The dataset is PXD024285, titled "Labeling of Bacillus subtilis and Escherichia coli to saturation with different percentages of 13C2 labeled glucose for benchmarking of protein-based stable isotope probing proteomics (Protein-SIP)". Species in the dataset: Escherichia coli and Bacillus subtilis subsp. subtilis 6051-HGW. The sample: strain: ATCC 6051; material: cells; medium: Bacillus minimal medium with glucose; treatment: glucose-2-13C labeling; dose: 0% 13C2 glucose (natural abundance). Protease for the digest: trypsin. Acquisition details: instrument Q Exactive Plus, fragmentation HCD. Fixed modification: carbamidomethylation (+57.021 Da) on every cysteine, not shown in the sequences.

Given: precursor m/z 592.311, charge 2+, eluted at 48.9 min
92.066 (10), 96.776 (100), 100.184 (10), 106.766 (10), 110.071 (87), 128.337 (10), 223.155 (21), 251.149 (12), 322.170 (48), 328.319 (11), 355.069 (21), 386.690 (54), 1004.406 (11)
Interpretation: (-17.03)-QPINGVSNIMK (0.60)
Precursor neutral mass: 1182.607 Da
What each peak is: 322.170 is b3